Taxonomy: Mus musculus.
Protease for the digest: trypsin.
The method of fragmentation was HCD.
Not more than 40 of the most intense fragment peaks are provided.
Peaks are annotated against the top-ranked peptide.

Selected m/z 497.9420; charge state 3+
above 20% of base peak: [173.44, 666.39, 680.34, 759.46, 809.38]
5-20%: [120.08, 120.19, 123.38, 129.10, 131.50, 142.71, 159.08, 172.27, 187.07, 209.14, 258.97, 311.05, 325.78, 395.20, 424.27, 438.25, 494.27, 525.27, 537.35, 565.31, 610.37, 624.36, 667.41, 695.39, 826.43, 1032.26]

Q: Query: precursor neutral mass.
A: It is 1490.804 Da, since (m/z − 1.00728) × 3 gives that value.

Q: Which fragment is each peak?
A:
438.25  y_4
525.27  y_5 +S
624.36  y_6 +V
695.39  y_7 +A
826.43  y_8 +M
424.27  b_4
537.35  b_5 +L
666.39  b_6 +E
129.10  y_1-H2O

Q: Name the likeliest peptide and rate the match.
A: ARPVLEMAVSHGPK (near certain, 99%)
Probable co-eluting peptide: DAEDAVYGR/2 at m/z 498.23, with b_2 187.07, y_3 395.20, y_4 494.27, y_5 565.31, y_6 680.34, y_7 809.38